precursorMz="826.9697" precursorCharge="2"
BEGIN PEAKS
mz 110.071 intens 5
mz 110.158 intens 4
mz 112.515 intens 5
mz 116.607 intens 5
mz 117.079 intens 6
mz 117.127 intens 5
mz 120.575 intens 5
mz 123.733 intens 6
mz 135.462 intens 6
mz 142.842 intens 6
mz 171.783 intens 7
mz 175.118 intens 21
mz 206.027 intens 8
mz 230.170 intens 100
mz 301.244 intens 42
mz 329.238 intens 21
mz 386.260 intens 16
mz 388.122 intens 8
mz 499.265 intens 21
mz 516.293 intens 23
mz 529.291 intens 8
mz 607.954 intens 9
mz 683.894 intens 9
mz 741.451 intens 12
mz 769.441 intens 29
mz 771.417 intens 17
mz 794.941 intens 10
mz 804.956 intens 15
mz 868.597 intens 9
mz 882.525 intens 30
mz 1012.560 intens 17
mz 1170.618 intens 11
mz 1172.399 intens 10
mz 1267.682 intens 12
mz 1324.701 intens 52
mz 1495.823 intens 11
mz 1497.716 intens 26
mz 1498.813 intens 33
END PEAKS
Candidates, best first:
* (tmt)-VGPSAGAIPGTPPFR [very strong, 99%]
Elemental formula: C73[13C]4H122N19[15N]O20
Precursor error: -0.0 ppm
Backbone bonds with an ion: 8 of 14
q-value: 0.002
Protein match: Gem-associated protein 5 (GEMIN5, A0A8C0N1W9)
Residues: 41-55
Stretches of unproven order: S4-A5, G6-A7, P9-T11, P12-F14
Ion assignments: 175.118 y1+ +R | 516.293 y4+ +PPF | 771.417 y7+ +PGT | 1012.560 y10+ +GAI | 1170.618 y12+ +SA | 1267.682 y13+ +P | 1324.701 y14+ +G | 329.238 b1+ +(tmt)-V | 386.260 b2+ +G | 769.441 b7+ | 882.525 b8+ +I | 499.265 y4-NH3+ | 301.244 a1+ | 741.451 a7+ | 230.170 whole tag

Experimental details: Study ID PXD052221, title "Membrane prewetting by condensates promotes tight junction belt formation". The sample comes from Canis lupus familiaris. Experimental condition: strain: MDCK-II. Digestion of the proteins employed trypsin. Source instrument: Orbitrap Fusion Lumos.